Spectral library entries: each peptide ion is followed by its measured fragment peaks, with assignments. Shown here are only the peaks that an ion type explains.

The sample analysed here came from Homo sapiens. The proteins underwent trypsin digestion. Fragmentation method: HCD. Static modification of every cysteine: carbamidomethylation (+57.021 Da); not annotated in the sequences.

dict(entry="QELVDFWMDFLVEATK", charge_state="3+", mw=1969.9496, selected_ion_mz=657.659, data={104.053: (42, "Imm-M"), 120.081: (54, "Imm-F"), 147.113: (10, "y1"), 159.092: (100, "Imm-W"), 235.108: (13, "internal-DF-CO"), 247.075: (11, "internal-MD"), 248.160: (11, "y2"), 258.108: (9, "b2"), 263.102: (12, "internal-DF"), 319.197: (23, "y3"), 354.166: (11, "b3-NH3"), 371.192: (9, "b3"), 376.186: (11, "internal-DFL"), 430.228: (8, "y4-H2O"), 448.240: (22, "y4"), 453.230: (9, "b4-NH3"), 475.253: (7, "internal-LVDF"), 547.310: (37, "y5"), 567.279: (11, "b5-H2O"), 660.392: (25, "y6"), 714.345: (10, "b6-H2O"), 732.355: (13, "b6"), 807.465: (21, "y7"), 922.489: (37, "y8"), 1053.524: (17, "y9")})
Estimated probability: 0.99

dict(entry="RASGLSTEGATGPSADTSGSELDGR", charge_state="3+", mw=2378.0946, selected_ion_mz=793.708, data={232.140: (34, "y2"), 430.215: (21, "b9++"), 460.252: (9, "y4"), 465.737: (11, "b10++"), 485.283: (12, "b5"), 507.255: (29, "b11-H2O++"), 516.260: (25, "b11++"), 535.764: (25, "b12-H2O++"), 589.296: (10, "y5"), 627.806: (21, "b14-H2O++"), 637.286: (23, "y13-H2O++"), 646.291: (79, "y13++"), 665.797: (19, "y14-H2O++"), 674.802: (46, "y14++"), 676.326: (24, "y6"), 725.326: (11, "y15++"), 733.350: (55, "y7"), 788.034: (28, "parent-NH3+++"), 802.406: (36, "b8"), 820.380: (71, "y8"), 859.428: (38, "b9"), 921.426: (47, "y9"), 930.464: (94, "b10"), 1031.511: (83, "b11"), 1036.454: (78, "y10"), 1088.535: (100, "b12"), 1107.495: (36, "y11"), 1194.517: (23, "y12"), 1291.579: (60, "y13"), 1348.606: (34, "y14")})
Estimated probability: 0.99

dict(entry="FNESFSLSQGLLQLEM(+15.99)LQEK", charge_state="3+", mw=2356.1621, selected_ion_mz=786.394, data={120.081: (100, "Imm-F"), 129.102: (22, "y1-H2O"), 130.086: (17, "y1-NH3"), 147.113: (24, "y1"), 216.098: (20, "internal-SQ"), 226.082: (15, "internal-NE-H2O"), 242.150: (43, "internal-LQ"), 244.092: (18, "internal-NE"), 245.092: (35, "b2-NH3"), 258.144: (39, "y2-H2O"), 262.118: (57, "b2"), 273.119: (20, "internal-SQG"), 276.155: (28, "y2"), 386.203: (43, "y3-H2O"), 387.186: (38, "y3-NH3"), 391.160: (23, "b3"), 404.215: (25, "y3"), 508.758: (22, "y8-H2O++"), 517.298: (42, "y4"), 600.335: (30, "y5-CH4SO"), 664.333: (43, "y5"), 729.377: (45, "y6-CH4SO"), 793.375: (69, "y6"), 842.462: (40, "y7-CH4SO"), 906.460: (67, "y7"), 970.522: (17, "y8-CH4SO"), 1016.509: (15, "y8-H2O"), 1017.496: (34, "y8-NH3"), 1034.521: (26, "y8"), 1083.607: (17, "y9-CH4SO"), 1097.490: (19, "b10"), 1147.601: (28, "y9")})
Estimated probability: 0.99

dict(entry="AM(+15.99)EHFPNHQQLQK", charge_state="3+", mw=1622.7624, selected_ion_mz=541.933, data={110.073: (69, "Imm-H"), 120.083: (60, "Imm-F"), 129.104: (100, "y1-H2O"), 130.088: (49, "y1-NH3"), 147.115: (54, "y1"), 155.084: (27, "b2-CH4SO"), 219.082: (29, "b2"), 249.102: (16, "internal-EH-H2O"), 257.167: (11, "y2-H2O"), 258.149: (29, "y2-NH3"), 267.113: (34, "internal-EH"), 285.139: (27, "internal-HF"), 388.262: (12, "y3"), 391.224: (11, "y6++"), 516.324: (14, "y4"), 568.257: (11, "b5-CH4SO"), 570.315: (13, "y9++"), 604.266: (12, "a5"), 618.775: (34, "b10++"), 627.356: (36, "y5-NH3"), 632.260: (36, "b5"), 644.385: (28, "y5"), 781.445: (12, "y6"), 843.355: (26, "b7"), 992.540: (40, "y8")})
Estimated probability: 0.99